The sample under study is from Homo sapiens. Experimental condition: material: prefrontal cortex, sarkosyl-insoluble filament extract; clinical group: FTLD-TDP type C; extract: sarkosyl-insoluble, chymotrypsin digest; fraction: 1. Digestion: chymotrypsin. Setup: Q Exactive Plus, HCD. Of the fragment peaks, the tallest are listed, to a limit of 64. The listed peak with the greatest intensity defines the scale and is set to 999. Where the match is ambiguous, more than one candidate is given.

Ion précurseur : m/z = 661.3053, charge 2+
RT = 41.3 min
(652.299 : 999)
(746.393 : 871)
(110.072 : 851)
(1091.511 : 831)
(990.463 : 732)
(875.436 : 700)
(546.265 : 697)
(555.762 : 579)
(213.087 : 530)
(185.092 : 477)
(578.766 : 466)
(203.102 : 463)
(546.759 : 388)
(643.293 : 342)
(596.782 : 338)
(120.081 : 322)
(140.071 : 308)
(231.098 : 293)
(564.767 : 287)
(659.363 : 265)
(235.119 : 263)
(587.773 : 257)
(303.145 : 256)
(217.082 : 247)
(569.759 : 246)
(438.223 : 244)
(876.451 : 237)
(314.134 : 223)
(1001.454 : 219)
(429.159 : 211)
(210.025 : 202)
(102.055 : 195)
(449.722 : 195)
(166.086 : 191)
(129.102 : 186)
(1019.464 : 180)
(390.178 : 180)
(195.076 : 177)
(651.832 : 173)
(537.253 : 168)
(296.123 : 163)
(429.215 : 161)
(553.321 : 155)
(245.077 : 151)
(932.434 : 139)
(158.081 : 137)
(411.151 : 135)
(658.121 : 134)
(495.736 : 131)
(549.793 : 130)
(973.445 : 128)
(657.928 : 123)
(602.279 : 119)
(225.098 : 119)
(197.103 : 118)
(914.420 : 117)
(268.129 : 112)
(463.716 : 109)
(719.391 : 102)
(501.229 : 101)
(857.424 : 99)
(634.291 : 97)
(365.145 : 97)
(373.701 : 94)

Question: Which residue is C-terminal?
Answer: The residue is phenylalanine (F).

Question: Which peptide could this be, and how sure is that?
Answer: ETTDESLRSHF (confidence 99%)

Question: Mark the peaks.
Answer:
166.086,y1
303.145,y2
390.178,y3
659.363,y5
746.393,y6
373.701,y6^2+
875.436,y7
438.223,y7^2+
990.463,y8
495.736,y8^2+
1091.511,y9
546.265,y9^2+
596.782,y10^2+
231.098,b2
932.434,b8
1019.464,b9
578.766,b10^2+
857.424,y7-H2O
429.215,y7-H2O^2+
973.445,y8-NH3
537.253,y9-H2O^2+
587.773,y10-H2O^2+
213.087,b2-H2O
314.134,b3-H2O
429.159,b4-H2O
914.420,b8-H2O
1001.454,b9-H2O
501.229,b9-H2O^2+
569.759,b10-H2O^2+
102.055,a1
203.102,a2
652.299,p-H2O^2+
197.103,int SH-CO
217.082,int TD
225.098,int SH
245.077,int DE
110.072,immonium H
120.081,immonium F

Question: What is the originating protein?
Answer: Heterogeneous nuclear ribonucleoprotein A1 (HNRNPA1, P09651), residues 24 to 34 (shared; other genes: 2).

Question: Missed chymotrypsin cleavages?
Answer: The sequence shows 1: after L7.

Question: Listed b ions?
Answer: b2, b8, b9 and b10.

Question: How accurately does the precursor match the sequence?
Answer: Referenced to the computed m/z of 661.3046, the error is +1.1 ppm.